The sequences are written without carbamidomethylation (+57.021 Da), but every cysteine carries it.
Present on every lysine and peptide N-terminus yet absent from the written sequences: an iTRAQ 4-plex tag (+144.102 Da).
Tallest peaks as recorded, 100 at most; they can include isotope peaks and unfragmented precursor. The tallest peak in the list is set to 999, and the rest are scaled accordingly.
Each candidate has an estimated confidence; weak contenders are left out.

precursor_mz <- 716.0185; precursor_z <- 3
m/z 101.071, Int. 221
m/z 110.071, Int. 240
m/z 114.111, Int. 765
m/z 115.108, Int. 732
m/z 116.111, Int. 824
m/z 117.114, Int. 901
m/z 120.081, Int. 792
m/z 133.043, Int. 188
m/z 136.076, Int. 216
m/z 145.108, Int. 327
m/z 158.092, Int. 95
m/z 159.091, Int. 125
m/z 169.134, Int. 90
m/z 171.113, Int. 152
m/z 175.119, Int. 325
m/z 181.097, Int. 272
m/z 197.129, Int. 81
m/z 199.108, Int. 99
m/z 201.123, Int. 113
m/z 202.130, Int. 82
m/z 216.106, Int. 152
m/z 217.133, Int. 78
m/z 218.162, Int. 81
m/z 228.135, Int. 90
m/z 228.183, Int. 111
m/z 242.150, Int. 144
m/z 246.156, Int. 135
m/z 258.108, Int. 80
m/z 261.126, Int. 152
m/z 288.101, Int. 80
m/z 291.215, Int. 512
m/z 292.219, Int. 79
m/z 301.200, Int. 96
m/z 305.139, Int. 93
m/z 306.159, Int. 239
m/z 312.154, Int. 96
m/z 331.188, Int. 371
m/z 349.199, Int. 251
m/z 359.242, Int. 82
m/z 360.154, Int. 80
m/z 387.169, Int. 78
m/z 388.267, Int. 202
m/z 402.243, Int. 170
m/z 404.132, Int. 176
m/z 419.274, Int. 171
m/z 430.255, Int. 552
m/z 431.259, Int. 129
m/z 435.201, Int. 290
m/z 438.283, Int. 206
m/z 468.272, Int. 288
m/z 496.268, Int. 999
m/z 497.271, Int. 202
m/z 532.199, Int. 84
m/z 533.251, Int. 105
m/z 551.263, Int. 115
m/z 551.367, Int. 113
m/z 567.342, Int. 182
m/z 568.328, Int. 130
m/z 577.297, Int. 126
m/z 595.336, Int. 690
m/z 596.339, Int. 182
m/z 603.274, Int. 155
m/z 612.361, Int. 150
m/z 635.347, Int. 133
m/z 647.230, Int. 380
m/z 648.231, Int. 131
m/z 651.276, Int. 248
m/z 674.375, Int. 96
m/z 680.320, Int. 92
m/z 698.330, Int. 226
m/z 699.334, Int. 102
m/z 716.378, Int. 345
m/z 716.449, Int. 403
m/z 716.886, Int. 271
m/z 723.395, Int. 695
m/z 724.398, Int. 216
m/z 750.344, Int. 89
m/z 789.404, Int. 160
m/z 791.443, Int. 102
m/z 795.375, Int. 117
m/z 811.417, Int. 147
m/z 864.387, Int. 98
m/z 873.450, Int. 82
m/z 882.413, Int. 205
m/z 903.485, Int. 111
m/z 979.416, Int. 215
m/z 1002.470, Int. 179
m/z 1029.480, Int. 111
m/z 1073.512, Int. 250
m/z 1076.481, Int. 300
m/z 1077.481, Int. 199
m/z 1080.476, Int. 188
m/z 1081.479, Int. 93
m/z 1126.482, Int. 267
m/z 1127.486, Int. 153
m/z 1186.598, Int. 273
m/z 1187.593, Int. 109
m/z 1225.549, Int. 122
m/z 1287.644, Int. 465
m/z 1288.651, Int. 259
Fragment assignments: 175.119 y1+ +R, 306.159 y2+ +M, 435.201 y3+ +E, 651.276 y5+ +TD, 750.344 y6+ +V, 864.387 y7+ +N, 979.416 y8+ +S(+27.99), 1126.482 y9+ +F, 1225.549 y10+ +V, 202.130 b1+ +G, 349.199 b2+ +F, 496.268 b3+ +F, 595.336 b4+ +V, 723.395 b5+ +Q, 158.092 y1-NH3+, 331.188 b2-H2O+, 903.485 b7-H2O+, 468.272 a3+, 567.342 a4+, 101.071 imm. Q, 120.081 imm. F, 145.108 intact tag, 114.111 tag reporter, 115.108 tag reporter, 116.111 tag reporter, 117.114 tag reporter, 497.271 b3+ iso1, 596.339 b4+ iso1, 724.398 b5+ iso1, 1127.486 y9+ iso1
Peptide candidates:
1. GFFVQPTVFS(+27.99)NVTDEMR, 90%
Modified residues: formylation on S10
Elemental formula: C94[13C]3H144N23[15N]O29S
Error: +0.6 ppm
Matched intensity: 48%
Bond coverage: 14 of 16
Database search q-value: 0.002

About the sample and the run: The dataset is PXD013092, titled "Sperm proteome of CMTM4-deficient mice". In terms of species, the sample is from Mus musculus. Sample conditions: material: sperm; itraq mix: Cmtm4 knockout and wild type. Digestion: trypsin. Source instrument: Q Exactive.